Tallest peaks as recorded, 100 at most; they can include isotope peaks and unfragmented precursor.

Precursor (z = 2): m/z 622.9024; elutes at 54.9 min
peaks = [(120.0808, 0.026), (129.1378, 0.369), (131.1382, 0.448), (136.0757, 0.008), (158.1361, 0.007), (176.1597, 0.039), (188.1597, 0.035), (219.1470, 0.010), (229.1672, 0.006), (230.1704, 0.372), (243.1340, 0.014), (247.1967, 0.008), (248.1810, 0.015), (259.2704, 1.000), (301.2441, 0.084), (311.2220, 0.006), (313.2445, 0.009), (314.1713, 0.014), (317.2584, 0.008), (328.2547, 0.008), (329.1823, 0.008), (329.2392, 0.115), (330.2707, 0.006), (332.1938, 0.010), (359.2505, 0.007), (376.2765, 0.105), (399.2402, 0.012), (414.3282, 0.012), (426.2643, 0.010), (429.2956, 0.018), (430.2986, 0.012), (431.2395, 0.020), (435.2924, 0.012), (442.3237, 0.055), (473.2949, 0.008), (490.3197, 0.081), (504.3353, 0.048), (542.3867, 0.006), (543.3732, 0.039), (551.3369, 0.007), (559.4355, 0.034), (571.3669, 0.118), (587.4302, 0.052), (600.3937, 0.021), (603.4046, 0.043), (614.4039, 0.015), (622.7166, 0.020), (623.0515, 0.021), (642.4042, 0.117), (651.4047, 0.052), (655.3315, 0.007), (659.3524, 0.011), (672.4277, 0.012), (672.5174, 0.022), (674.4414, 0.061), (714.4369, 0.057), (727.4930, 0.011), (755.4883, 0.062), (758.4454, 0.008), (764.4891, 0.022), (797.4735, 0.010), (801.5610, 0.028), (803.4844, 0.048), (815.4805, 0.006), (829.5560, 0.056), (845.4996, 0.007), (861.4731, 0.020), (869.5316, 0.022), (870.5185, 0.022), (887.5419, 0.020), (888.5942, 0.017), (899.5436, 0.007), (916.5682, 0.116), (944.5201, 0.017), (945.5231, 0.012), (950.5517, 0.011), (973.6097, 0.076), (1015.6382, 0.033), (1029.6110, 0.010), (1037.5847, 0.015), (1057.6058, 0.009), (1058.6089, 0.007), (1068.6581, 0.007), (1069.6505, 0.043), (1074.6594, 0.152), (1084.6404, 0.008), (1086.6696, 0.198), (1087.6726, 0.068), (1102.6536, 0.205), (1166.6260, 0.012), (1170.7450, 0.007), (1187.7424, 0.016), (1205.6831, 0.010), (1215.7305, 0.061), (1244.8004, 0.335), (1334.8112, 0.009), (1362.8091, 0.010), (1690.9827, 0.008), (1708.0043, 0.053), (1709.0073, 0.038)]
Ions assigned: 376.2765: y1 +K[TMT6plex] | 490.3197: y2 +N | 603.4046: y3 +I | 674.4414: y4 +A | 803.4844: y5 +E | 916.5682: y6 +L | 329.2392: b1 +[TMT6plex]-V | 442.3237: b2 +L | 571.3669: b3 +E | 642.4042: b4 +A | 755.4883: b5 +I | 869.5316: b6 +N | 359.2505: y1-17 | 473.2949: y2-17 | 899.5436: y6-17 | 301.2441: a1 | 414.3282: a2 | 543.3732: a3 | 727.4930: a5 | 1244.8004: prec | 314.1713: internal LEA | 230.1704: tag ion | 129.1378: tag reporter | 131.1382: tag reporter
First choice: [TMT6plex]-VLEAINK[TMT6plex] - high, 99%
Modified residues: a TMT 6/10/11-plex tag on the N-terminus and a TMT 6/10/11-plex tag on K7 | Elemental formula: C51[13C]8H103N11[15N]2O15 | Precursor mass error: -0.3 ppm | Matched intensity: 47% | Protein match: Chemotaxis protein CheY (cheY, P24072) | Location: 111-117 | Organism: Bacillus subtilis | Observed mass: 1243.790 Da | Order not shown by the fragments: none
Probably co-isolated: [TMT6plex]-K[TMT6plex]IESGELFQK[TMT6plex] (3+), giving 504.3353: y2 | 651.4047: y3 | 764.4891: y4 | 829.5560: b3 | 950.5517: y6 | 973.6097: b5 | 1037.5847: y7 | 1102.6536: b6 | 1166.6260: y8 | 1215.7305: b7 | 1362.8091: b8

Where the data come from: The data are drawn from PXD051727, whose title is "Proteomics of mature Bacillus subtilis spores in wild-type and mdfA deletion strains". The biological material was derived from Bacillus subtilis PY79. Conditions of this sample: strain: PY79; material: mature spores; extract: high pH reversed-phase peptide fraction; fraction: 5. Protein digestion was performed with trypsin. MS instrument: Orbitrap Fusion.